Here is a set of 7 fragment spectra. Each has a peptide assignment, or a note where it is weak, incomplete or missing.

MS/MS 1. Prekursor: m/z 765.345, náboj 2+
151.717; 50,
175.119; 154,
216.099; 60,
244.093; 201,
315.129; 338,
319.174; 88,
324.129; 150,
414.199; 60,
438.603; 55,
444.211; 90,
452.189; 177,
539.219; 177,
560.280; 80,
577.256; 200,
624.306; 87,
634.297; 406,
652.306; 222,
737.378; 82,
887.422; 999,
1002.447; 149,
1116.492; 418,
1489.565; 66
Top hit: GGEAVNDPNVE[+57.0215]ESR (doubtful); alternatively GGEAVNDPNVEE[+57.0215]SR (doubtful)
Ion assignments, taking the likeliest candidate:
y1 175.119
y4 577.256
y7 887.422
y7++ 444.211
y8 1002.447
y9 1116.492
b3 244.093
b4 315.129
b5 414.199
a3 216.099

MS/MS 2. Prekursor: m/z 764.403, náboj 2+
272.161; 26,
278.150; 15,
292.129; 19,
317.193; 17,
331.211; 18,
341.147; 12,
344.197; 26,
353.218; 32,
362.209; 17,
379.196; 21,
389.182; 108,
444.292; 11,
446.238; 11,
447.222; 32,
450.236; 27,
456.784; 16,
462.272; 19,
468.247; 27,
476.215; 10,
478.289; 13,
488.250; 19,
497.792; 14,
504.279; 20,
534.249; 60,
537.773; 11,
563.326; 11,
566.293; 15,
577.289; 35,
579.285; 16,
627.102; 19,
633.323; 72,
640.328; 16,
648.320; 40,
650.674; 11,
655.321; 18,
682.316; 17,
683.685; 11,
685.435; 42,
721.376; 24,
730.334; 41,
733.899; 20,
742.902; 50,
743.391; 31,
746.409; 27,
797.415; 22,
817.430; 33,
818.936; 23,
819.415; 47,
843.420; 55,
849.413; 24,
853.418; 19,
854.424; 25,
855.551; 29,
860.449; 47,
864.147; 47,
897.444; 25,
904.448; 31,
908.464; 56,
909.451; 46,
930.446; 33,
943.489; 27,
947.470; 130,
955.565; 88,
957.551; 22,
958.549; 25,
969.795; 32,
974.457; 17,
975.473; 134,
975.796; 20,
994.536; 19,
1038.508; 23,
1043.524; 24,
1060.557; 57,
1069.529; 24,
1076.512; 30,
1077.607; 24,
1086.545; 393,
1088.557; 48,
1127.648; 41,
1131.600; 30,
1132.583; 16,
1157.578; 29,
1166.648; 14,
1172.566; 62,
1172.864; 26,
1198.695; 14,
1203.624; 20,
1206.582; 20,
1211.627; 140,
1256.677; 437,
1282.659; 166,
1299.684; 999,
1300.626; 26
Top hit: EVPAAIQK[+43.0058]AMEAAR (fairly confident)
Calculated monoisotopic mass: 1526.7875 Da; From protein: Small ribosomal subunit protein uS5 (rpsE, Q9HWF2); Position in protein: 56-69
Ion assignments:
y3 317.193
y4 446.238
y6 648.320
y7 819.415
y8 947.470
y9 1060.557
y10 1131.600
y10++ 566.293
y12 1299.684
b5 468.247
b11 1211.627
b12 1282.659
y8-NH3 930.446
y9-NH3 1043.524
b4-H2O 379.196
b5-H2O 450.236
b6-H2O 563.326
b12-NH3++ 633.323
internal-PAAI 353.218

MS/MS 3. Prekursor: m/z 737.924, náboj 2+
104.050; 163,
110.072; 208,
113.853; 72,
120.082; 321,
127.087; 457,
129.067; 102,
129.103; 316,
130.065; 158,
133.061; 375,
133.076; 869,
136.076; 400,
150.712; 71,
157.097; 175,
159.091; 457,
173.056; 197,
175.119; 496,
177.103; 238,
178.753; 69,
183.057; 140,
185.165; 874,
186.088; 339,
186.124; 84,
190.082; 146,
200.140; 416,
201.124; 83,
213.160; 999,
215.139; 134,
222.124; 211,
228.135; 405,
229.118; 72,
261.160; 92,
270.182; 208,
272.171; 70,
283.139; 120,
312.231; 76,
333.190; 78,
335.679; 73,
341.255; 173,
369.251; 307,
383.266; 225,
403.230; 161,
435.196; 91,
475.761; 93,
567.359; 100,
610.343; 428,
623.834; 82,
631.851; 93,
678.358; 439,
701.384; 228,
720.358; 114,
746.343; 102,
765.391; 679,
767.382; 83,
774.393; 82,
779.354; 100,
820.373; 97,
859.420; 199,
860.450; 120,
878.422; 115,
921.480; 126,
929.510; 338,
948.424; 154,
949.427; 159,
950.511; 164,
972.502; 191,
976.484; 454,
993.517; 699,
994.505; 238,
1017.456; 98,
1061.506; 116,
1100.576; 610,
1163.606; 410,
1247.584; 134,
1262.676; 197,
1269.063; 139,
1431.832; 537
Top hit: IVVGLGK[+43.0058]SGM[+15.9949]SLVR (fairly confident)
Calculated monoisotopic mass: 1473.8337 Da; From protein: UDP-N-acetylmuramoylalanine--D-glutamate ligase (murD, Q9HVZ9); Position in protein: 11-24
Ion assignments:
y1 175.119
y6 678.358
y7 765.391
y9 993.517
y11 1163.606
y12 1262.676
y12++ 631.851
b2 213.160
b3 312.231
b4 369.251
y9-NH3 976.484
a2 185.165
a4 341.255
internal-GLG 228.135
internal-VGL 270.182
immonium M 104.050

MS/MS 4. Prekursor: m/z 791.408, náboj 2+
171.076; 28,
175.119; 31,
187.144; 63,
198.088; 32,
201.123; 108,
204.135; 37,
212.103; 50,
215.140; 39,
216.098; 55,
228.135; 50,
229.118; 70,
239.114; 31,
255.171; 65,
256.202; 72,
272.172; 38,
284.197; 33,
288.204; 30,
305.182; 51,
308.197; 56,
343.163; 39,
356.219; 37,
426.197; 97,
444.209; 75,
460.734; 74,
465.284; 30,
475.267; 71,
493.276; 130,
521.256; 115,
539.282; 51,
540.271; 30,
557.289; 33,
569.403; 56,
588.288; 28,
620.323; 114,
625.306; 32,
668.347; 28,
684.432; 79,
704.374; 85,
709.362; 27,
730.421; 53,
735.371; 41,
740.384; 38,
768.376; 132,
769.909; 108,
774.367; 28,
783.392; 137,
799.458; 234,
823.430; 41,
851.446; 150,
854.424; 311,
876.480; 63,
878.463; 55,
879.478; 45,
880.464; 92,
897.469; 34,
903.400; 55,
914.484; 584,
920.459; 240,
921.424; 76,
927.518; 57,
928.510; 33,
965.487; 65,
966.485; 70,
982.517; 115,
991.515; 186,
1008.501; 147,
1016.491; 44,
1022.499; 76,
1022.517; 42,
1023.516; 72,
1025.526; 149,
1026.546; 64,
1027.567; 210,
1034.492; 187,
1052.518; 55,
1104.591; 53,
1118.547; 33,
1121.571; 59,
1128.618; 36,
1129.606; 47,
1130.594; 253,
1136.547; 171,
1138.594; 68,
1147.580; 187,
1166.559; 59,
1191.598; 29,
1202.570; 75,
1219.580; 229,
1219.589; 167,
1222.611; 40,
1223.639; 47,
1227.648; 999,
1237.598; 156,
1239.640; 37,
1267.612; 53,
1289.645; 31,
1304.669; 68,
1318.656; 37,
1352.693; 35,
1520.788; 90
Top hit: DLNTLK[+43.0058]AYVSETGK (fairly confident)
Calculated monoisotopic mass: 1580.8046 Da; From protein: Small ribosomal subunit protein bS18 (rpsR, Q9HUN0); Position in protein: 25-38
Ion assignments:
y2 204.135
y3 305.182
y5 521.256
y6 620.323
y7 783.392
y8 854.424
y9 1025.526
y10 1138.594
y11 1239.640
b2 229.118
b3 343.163
b4 444.209
b5 557.289
y9-NH3 1008.501
y10-NH3 1121.571
y12-H2O++ 668.347
b4-H2O 426.197
b5-H2O 539.282
b5-NH3 540.271
b10-H2O 1130.594
b13-H2O++ 709.362
a2 201.123

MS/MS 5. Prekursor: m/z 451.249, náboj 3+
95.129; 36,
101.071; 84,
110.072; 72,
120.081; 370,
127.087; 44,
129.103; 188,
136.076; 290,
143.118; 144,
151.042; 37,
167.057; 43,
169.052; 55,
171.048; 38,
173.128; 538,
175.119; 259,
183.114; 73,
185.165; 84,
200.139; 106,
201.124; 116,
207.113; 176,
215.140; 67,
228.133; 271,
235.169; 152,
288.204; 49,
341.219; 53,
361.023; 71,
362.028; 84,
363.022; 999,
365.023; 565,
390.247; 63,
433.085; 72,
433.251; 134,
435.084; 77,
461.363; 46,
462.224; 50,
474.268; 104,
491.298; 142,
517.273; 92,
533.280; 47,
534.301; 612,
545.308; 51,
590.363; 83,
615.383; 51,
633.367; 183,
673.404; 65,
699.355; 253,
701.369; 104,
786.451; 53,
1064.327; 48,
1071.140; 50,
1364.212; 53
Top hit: LNLNYTVTSK[+43.0058]R (fairly confident)
Calculated monoisotopic mass: 1350.7256 Da; From protein: Glutamine--tRNA ligase (glnS, Q9I2U8); Position in protein: 263-273
Ion assignments:
y1 175.119
y3 433.251
y4 534.301
y5 633.367
b2 228.133
b3 341.219
y4-NH3 517.273
a2 200.139
immonium Y 136.076

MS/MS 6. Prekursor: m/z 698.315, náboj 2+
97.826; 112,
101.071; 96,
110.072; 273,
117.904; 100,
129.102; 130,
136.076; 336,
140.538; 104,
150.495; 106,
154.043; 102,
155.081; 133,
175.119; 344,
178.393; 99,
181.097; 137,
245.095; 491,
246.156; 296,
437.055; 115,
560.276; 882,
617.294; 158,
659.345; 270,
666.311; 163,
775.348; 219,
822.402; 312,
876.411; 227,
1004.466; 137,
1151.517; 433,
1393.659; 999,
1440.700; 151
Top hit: PM[+15.9949]FQTGTPETDR (confident)
Calculated monoisotopic mass: 1394.6136 Da
Ion assignments:
y1 175.119
y5 617.294
y7 775.348
y8 876.411
y9 1004.466
y10 1151.517
b2 245.095
b2-CH4SO 181.097
p-CH4SO++ 666.311
immonium Q 101.071

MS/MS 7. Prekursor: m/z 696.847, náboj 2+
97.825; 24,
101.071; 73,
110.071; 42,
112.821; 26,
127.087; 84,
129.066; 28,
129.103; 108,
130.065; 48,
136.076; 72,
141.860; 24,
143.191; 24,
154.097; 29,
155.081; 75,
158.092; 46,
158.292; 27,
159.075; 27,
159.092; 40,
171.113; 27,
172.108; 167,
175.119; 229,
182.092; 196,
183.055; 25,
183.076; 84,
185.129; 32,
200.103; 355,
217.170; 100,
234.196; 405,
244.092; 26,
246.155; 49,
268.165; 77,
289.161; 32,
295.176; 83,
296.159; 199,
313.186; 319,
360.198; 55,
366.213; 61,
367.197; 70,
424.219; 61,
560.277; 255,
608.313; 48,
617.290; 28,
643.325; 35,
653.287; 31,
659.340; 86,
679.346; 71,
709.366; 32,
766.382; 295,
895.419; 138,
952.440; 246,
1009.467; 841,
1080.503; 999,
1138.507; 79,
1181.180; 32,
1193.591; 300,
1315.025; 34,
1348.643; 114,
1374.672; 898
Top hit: QAIAGGEGTTFANR (confident)
Calculated monoisotopic mass: 1391.6793 Da; From protein: 2-oxoisovalerate dehydrogenase subunit alpha (bkdA1, Q9I1M2); Position in protein: 250-263
Ion assignments:
y1 175.119
y2 289.161
y3 360.198
y5 608.313
y6 709.366
y7 766.382
y8 895.419
y9 952.440
y10 1009.467
y11 1080.503
y12 1193.591
b2 200.103
b3 313.186
y1-NH3 158.092
b2-H2O 182.092
b2-NH3 183.076
b3-H2O 295.176
b3-NH3 296.159
b4-H2O 366.213
b4-NH3 367.197
b5-NH3 424.219
a1 101.071
a2 172.108
internal-AG 129.066
internal-GT 159.075
internal-AI 185.129
internal-GGE 244.092

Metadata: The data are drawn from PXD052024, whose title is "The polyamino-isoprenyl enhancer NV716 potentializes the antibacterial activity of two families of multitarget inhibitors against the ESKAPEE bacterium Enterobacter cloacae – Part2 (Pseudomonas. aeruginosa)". Source organism: Pseudomonas aeruginosa BWHPSA046. The digest was prepared with trypsin. MS instrument: Q Exactive Plus. Fragment peaks have been charge-reduced to 1+ wherever their charge could be determined.